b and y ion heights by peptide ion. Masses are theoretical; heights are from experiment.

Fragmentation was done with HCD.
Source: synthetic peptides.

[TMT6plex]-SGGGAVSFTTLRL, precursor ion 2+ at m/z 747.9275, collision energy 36
(288.203,15) y2
(317.202,54) b1
(374.224,15) b2
(401.287,15) y3
(431.245,15) b3
(488.267,38) b4
(502.335,8) y4
(559.304,85) b5
(603.382,8) y5
(658.372,92) b6
(682.380,77) b12++
(745.404,100) b7
(750.451,15) y6
(837.483,23) y7
(892.473,46) b8
(936.551,15) y8
(993.520,23) b9
(1094.568,23) b10
(1121.631,15) y11
(1178.653,46) y12
(1207.652,15) b11

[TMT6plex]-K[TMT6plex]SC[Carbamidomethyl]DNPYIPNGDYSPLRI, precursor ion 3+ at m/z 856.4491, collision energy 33
(288.203,1) y2
(417.749,1) b3++
(475.263,52) b4++
(498.340,3) y4
(532.284,43) b5++
(566.293,12) y10++
(580.810,41) b6++
(585.372,3) y5
(587.428,2) b1
(622.835,1) y11++
(662.342,100) b7++
(718.884,51) b8++
(748.435,18) y6
(752.893,1) y13++
(863.462,2) y7
(910.456,3) b12++
(920.484,6) y8
(949.518,5) b4
(1034.526,5) y9
(1063.561,8) b5
(1131.579,73) y10
(1244.663,6) y11
(1323.677,4) b7
(1407.727,1) y12
(1436.761,4) b8
(1504.779,2) y13
(1618.822,1) y14

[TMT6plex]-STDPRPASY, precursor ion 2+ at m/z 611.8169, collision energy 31
(393.719,1) b5++
(437.203,2) y4
(533.277,100) b3
(690.357,93) y6

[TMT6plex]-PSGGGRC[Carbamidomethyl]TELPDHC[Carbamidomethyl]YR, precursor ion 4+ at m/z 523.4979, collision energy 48
(175.119,96) y1
(318.140,30) y4++
(338.182,32) y2
(371.214,27) b6++
(375.653,6) y5++
(414.255,16) b2
(424.179,9) y6++
(451.229,9) b7++
(471.276,15) b3
(498.213,84) y3
(501.753,25) b8++
(528.298,12) b4
(566.274,100) b9++
(585.319,10) b5
(622.816,9) b10++
(635.272,88) y4
(671.343,4) b11++
(728.856,12) b12++
(750.299,24) y5
(847.352,21) y6

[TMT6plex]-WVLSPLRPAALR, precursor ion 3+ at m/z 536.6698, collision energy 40
(175.119,93) y1
(264.169,7) y5++
(288.203,4) y2
(342.219,7) y6++
(359.240,6) y3
(398.761,1) y7++
(416.250,43) b1
(430.277,11) y4
(447.288,9) y8++
(490.804,7) y9++
(515.318,70) b2
(527.330,100) y5
(541.340,13) b7++
(547.346,11) y10++
(596.880,21) y11++
(625.385,11) b9++
(628.402,46) b3
(660.903,21) b10++
(715.434,50) b4
(717.445,13) b11++
(893.568,5) y8
(925.571,6) b6
(980.600,3) y9
(1093.684,4) y10
(1192.752,2) y11
(1249.762,7) b9

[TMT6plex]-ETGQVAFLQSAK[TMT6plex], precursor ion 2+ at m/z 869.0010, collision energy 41
(359.213,48) b1
(376.276,40) y1
(447.313,25) y2
(460.260,19) b2
(517.282,26) b3
(534.345,34) y3
(645.341,100) b4
(662.403,23) y4
(744.409,54) b5
(775.488,18) y5
(815.446,60) b6
(922.556,13) y6
(962.514,33) b7
(993.593,15) y7
(1075.599,12) b8
(1092.661,8) y8
(1203.657,7) b9
(1277.741,2) y10
(1290.689,2) b10
(1361.726,2) b11
(1378.789,2) y11

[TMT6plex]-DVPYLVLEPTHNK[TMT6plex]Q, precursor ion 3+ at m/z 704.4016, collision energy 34
(147.076,2) y1
(345.197,20) b1
(378.222,52) y4++
(428.746,13) y5++
(444.266,45) b2
(477.272,92) y6++
(504.334,22) y2
(541.318,4) b3
(541.793,8) y7++
(598.335,9) y8++
(618.377,49) y3
(647.869,4) y9++
(747.414,2) b11++
(755.436,25) y4
(804.435,4) b12++
(817.466,100) b5
(834.470,4) y12++
(856.484,14) y5
(884.004,1) y13++
(916.534,62) b6
(953.537,84) y6
(1029.618,18) b7
(1082.579,12) y7
(1158.661,26) b8
(1195.663,10) y8
(1294.732,2) y9
(1356.761,2) b10

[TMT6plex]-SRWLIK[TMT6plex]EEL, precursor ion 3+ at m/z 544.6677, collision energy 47
(132.102,42) y1
(237.155,100) b2++
(317.202,32) b1
(330.195,26) b3++
(386.737,30) b4++
(443.279,34) b5++
(473.303,44) b2
(487.310,36) y6++
(658.400,12) y8++
(659.383,18) b3
(747.445,64) y4
(772.467,32) b4
(860.529,30) y5
(885.551,36) b5
(973.613,10) y6
(1159.692,8) y7

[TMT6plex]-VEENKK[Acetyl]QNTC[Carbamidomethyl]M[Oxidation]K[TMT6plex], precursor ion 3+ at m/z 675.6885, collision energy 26
(342.175,26) y3++
(376.276,31) y1
(392.698,31) y4++
(415.234,6) b5++
(449.720,30) y5++
(500.287,60) b6++
(513.749,30) y6++
(523.311,52) y2
(564.317,67) b7++
(598.802,9) y7++
(621.338,64) b8++
(662.849,15) y8++
(671.862,49) b9++
(683.342,100) y3
(784.389,81) y4
(829.462,18) b5
(898.432,76) y5
(999.567,25) b6
(1026.491,28) y6
(1127.626,23) b7
(1196.596,8) y7
(1241.669,12) b8

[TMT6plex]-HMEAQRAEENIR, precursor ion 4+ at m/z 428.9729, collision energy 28
(175.119,9) y1
(184.118,16) b1++
(249.638,6) b2++
(288.203,2) y2
(314.160,25) b3++
(328.175,3) b6+++
(349.678,5) b4++
(367.229,83) b1
(394.868,2) b8+++
(402.246,6) y3
(413.708,2) b5++
(437.882,4) b9+++
(444.238,5) y7++
(449.554,12) y11+++
(475.896,3) b10+++
(491.758,1) b6++
(498.270,9) b2
(508.268,19) y8++
(531.289,5) y4
(543.786,100) y9++
(591.798,3) b8++
(608.307,77) y10++
(627.312,2) b3
(656.319,4) b9++
(660.331,2) y5
(673.828,15) y11++
(713.341,5) b10++
(731.368,2) y6

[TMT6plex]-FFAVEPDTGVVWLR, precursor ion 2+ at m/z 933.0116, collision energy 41
(175.119,64) y1
(288.203,12) y2
(377.239,96) b1
(474.282,15) y3
(524.307,76) b2
(573.351,9) y4
(595.344,92) b3
(672.419,3) y5
(694.413,49) b4
(729.441,11) y6
(823.455,69) b5
(830.488,100) y7
(920.508,1) b6
(945.515,4) y8
(1035.535,8) b7
(1042.568,46) y9
(1136.583,3) b8
(1171.611,8) y10
(1193.604,12) b9
(1270.679,7) y11
(1292.672,4) b10
(1341.716,9) y12
(1391.741,2) b11
(1488.785,9) y13
(1690.904,1) b13

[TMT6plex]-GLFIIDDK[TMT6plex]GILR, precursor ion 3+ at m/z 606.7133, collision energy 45
(175.119,86) y1
(287.192,47) b1
(288.203,13) y2
(400.276,64) b2
(401.287,19) y3
(408.287,32) y5++
(458.309,12) y4
(465.800,26) y6++
(547.344,100) b3
(660.428,53) b4
(680.916,6) b8++
(709.426,15) b9++
(709.932,20) y10++
(815.566,8) y5
(888.539,18) b6
(930.593,10) y6
(1003.566,14) b7
(1045.620,5) y7
(1158.704,7) y8

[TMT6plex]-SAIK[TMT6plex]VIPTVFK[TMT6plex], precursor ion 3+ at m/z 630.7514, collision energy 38
(317.202,5) b1
(376.276,17) y1
(388.239,8) b2
(410.760,4) y5++
(429.794,36) b4++
(479.328,96) b5++
(501.323,7) b3
(523.344,25) y2
(535.871,100) b6++
(584.397,1) b7++
(622.413,12) y3
(634.921,10) b8++
(684.455,5) b9++
(695.465,4) y8++
(723.460,8) y4
(752.007,2) y9++
(757.989,1) b10++
(787.526,2) y10++
(820.513,75) y5
(858.581,6) b4
(933.597,7) y6
(957.650,6) b5
(1032.666,3) y7
(1070.734,5) b6

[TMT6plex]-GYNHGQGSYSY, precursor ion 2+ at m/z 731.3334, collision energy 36
(182.081,9) y1
(269.113,12) y2
(287.192,6) b1
(379.693,55) b5++
(432.177,1) y3
(443.722,48) b6++
(450.255,14) b2
(472.233,38) b7++
(515.749,20) b8++
(564.298,100) b3
(597.281,2) b9++
(640.797,2) b10++
(701.357,41) b4
(758.378,29) b5
(886.437,9) b6
(898.369,2) y8
(943.458,5) b7
(1030.490,3) b8